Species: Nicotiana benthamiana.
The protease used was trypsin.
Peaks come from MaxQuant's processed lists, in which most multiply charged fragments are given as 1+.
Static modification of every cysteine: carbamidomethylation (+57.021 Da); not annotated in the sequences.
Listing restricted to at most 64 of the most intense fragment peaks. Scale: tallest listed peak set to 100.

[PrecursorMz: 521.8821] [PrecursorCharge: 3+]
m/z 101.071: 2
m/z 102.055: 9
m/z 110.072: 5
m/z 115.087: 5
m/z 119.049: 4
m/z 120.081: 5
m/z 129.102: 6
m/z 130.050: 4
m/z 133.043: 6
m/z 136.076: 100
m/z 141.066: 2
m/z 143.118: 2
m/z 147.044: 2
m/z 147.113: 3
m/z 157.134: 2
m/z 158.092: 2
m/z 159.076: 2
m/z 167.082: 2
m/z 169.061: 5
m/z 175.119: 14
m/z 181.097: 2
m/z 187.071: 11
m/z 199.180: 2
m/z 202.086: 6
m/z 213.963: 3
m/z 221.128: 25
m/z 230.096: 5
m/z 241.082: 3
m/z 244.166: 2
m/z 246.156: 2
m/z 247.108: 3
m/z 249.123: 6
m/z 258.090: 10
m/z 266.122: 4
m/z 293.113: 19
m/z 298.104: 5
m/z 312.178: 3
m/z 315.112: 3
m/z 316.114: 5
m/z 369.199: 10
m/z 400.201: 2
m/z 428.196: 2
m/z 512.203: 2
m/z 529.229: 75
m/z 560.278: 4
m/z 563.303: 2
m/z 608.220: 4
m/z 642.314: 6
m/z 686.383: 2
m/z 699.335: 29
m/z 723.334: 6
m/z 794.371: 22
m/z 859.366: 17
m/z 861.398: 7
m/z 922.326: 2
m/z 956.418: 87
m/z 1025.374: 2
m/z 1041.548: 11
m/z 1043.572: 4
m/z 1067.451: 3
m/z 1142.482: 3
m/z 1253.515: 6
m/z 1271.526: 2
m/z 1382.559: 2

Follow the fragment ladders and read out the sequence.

The 3+ precursor ion, m/z 521.8821, has neutral mass 1562.624 Da.

We read the y series from the C-terminus, starting from water plus a proton (19.018):
y1 175.119: +156.101 = R
y2 312.178: +137.059 = H
y3 369.199: +57.021 = G
y4 529.229: +160.030 = C(+57.02)
y5 642.314: +113.085 = L/I
y6 699.335: +57.021 = G
y7 859.366: +160.031 = C(+57.02)
y8 956.418: +97.052 = P
y ion 1142.482: +186.064 = a gap (could be W, or A + D, or E + G, in either order)
y ion 1271.526: +129.044 = E
The last y ion falls 292.11 short of MH+, which corresponds to a gap (could be E + Y, in either order)

The b ions, taken from the N-terminus, build up from a proton (1.007):
b2 293.113: +292.106 = a gap (could be E + Y, in either order)
b ion 608.220: +315.107 = a gap (could be E + W, in either order)
b ion 922.326: +314.106 = a gap, left open

So far the sequence reads [292.106]E[186.064]PCGLCGHR, with masses in place of the unread parts. Any L could be I.

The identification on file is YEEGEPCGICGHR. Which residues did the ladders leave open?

The gap of 292.106 is YE, calculated 292.106.
The gap of 186.064 is GE, calculated 186.064.
The peptide's calculated mass is 1562.624 Da.

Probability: 0.99
Identified fragments: {"102.055": "Imm-E", "110.072": "Imm-H", "133.043": "Imm-C(cam)", "136.076": "Imm-Y", "158.092": "y1-NH3", "159.076": "int EG-CO", "169.061": "int EG-H2O", "175.119": "y1", "187.071": "int EG", "230.096": "int PC-CO", "258.090": "int PC", "293.113": "b2", "298.104": "int EEG-H2O", "312.178": "y2", "315.112": "int PCG", "316.114": "int EEG", "369.199": "y3", "428.196": "int PCGI", "512.203": "y4-NH3", "529.229": "y4", "608.220": "b5", "642.314": "y5", "699.335": "y6", "859.366": "y7", "922.326": "b8", "956.418": "y8", "1067.451": "y9-H2O", "1142.482": "y10", "1253.515": "y11-H2O", "1271.526": "y11", "1382.559": "y12-H2O"}